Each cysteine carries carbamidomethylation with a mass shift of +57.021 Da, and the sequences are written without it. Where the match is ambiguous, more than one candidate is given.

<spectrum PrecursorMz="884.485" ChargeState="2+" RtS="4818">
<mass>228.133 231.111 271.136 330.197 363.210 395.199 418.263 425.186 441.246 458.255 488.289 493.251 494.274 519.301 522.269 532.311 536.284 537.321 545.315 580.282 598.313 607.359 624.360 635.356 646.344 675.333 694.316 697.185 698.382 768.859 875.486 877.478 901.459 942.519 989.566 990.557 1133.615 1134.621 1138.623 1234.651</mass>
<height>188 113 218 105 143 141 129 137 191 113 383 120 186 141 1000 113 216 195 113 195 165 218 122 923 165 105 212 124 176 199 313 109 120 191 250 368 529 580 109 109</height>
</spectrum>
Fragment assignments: 418.263 -> y4, 532.311 -> y5 +N, 989.566 -> y10, 1133.615 -> y12 +GS, 228.133 -> b3 +AGV, 522.269 -> b5 +FF, 635.356 -> b6 +I, 458.255 -> y9-NH3 2+, 494.274 -> a5, 607.359 -> a6, 875.486 -> precursor-H2O 2+, 1134.621 -> y12 M+1
Best candidate: AGVFFIGSGSILSNLASK, probability 90%
Theoretical neutral mass: 1766.9567 Da; Intensity explained: 49%; Cleavages seen: 6 of 17; Source protein: Thrombospondin type 3 repeat-containing protein (SAMN05444388_10561, A0A1M5NM96); Position in protein: 419-436; Taxon: Flavobacterium johnsoniae; Observed mass: 1766.955 Da

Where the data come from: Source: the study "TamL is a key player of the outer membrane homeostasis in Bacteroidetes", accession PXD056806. Sampled organism(s): Flavobacterium johnsoniae. The sample: medium: CYE medium. Enzyme used for proteolysis: trypsin. MS used: timsTOF Pro.